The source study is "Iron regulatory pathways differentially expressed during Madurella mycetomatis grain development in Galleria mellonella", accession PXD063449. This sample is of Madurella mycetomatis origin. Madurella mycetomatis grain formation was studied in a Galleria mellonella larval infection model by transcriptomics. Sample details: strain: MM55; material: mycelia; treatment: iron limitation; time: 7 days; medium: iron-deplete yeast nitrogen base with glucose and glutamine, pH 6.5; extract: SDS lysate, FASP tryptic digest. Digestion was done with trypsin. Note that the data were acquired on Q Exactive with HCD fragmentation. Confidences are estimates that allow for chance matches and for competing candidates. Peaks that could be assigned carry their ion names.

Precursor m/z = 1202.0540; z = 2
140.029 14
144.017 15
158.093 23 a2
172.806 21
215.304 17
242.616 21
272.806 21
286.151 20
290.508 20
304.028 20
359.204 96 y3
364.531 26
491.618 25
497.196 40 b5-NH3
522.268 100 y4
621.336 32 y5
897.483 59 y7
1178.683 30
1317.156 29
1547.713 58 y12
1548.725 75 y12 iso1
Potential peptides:
1. NADNVDQVMEQFDYIVYPSR (0.90)
Chemical formula: C105H155N27O36S | Precursor mass error: +3.6 ppm | Intensity explained: 63% | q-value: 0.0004 | From protein: Fatty acid synthase subunit alpha (MMYC01_208575, A0A175W1B6) | Residues: 1580-1599 | Organism: Madurella mycetomatis | Stretches of unproven order: N1-V8, M9-D13, Y14-I15, P18-R20